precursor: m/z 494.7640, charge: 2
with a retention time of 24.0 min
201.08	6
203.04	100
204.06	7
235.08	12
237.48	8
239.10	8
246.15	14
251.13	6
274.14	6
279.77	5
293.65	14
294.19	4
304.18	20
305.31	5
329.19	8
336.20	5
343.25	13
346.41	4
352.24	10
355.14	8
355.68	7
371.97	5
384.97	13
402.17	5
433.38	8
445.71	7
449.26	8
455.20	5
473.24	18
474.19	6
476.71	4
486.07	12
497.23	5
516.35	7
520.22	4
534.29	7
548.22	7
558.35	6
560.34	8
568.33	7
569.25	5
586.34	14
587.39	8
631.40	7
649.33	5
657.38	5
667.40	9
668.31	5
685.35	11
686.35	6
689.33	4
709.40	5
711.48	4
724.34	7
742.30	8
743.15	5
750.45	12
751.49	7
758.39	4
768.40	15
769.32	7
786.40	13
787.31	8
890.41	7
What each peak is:
203.04 → y2 +PS
304.18 → y3 +T
516.35 → y5 +LV
235.08 → b2 +HP
336.20 → b3 +T
473.24 → b4 +H
586.34 → b5 +L
293.65 → b5^2+
685.35 → b6 +V
343.25 → b6^2+
786.40 → b7 +T
455.20 → b4-H2O
568.33 → b5-H2O
667.40 → b6-H2O
768.40 → b7-H2O
657.38 → a6
758.39 → a7
486.07 → prec-H2O^2+
474.19 → b4 13C
686.35 → b6 13C
769.32 → b7-H2O 13C
787.31 → b7 13C
Assignment: HPTHLVTPS
Reliability: 0.99
Formula: C44H69N13O13 | Calculated mass: 987.5138 Da | Precursor error: -0.3 ppm | Share of listed intensity explained: 52% | Backbone bonds with an ion: 6 of 8 | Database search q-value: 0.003 | Order not shown by the fragments: H1-P2, P8-S9

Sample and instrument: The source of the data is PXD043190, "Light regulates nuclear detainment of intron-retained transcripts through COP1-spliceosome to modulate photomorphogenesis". Organism(s): Arabidopsis thaliana. The sample: genotype: DCS5 overexpression (YFP tag); treatment: immunoprecipitation bait DCS5 (YFP tag). Digest: trypsin. Acquisition: HCD on Orbitrap Fusion. Expect fragment mass errors of up to 0.5 m/z.